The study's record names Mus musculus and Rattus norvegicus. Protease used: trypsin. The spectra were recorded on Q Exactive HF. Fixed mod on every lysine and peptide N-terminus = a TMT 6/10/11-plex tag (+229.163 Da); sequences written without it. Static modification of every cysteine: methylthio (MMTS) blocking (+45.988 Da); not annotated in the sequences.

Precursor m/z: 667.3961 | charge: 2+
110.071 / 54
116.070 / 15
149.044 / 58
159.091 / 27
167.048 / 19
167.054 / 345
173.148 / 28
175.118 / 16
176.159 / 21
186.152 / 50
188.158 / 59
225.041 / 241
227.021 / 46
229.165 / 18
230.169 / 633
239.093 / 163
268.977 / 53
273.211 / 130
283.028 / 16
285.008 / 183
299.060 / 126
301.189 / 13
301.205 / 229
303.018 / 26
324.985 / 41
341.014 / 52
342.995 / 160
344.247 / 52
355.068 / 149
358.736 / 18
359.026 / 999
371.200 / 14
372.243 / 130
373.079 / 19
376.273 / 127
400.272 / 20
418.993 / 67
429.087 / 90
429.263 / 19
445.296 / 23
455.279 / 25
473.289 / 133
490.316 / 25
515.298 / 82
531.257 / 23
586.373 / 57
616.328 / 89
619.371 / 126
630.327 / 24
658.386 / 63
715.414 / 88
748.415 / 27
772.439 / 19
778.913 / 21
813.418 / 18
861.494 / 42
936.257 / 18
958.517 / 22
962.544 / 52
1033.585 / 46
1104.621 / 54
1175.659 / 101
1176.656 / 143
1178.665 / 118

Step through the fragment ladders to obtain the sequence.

At charge 2+, a precursor m/z of 667.3961 gives a neutral mass of 1332.778 Da.

y ions, from the C-terminus, starting at water plus a proton (19.018):
y1 376.273: +357.255 = K(+229.16)
y3 619.371: +243.098 = a gap consistent with D + Q, or E + N, or G + W
y4 748.415: +129.044 = E
y5 861.494: +113.079 = L/I
y6 962.544: +101.050 = T
y7 1033.585: +71.041 = A
Last y ion to MH+: 300.20 = A with the terminal +229.16

b-ion series, N-terminus onward, starting at 1.007 (a proton):
b1 301.205: +300.198 = A with the terminal +229.16
b2 372.243: +71.038 = A
b3 473.289: +101.046 = T
b4 586.373: +113.084 = L/I
b5 715.414: +129.041 = E
b6 772.439: +57.025 = G
b7 958.517: +186.078 = W
From the last b ion up to MH+ less water: 357.26 = K(+229.16)

The sequence assigned to this spectrum is AATLEGWK, and its computed mass is 1332.781 Da. The mass differences alone cannot distinguish L from I.

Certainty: very strong, 99%
Marked peaks: W immonium 159.091; cleaved tag 230.169; a1 273.211; b1 301.205; a2 344.247; b2 372.243; y1 376.273; a3 445.296; b3-H2O 455.279; b3 473.289; b4 586.373; y3 619.371; p-H2O++ 658.386; b5 715.414; y4 748.415; b6 772.439; y5 861.494; b7 958.517; y6 962.544; y7 1033.585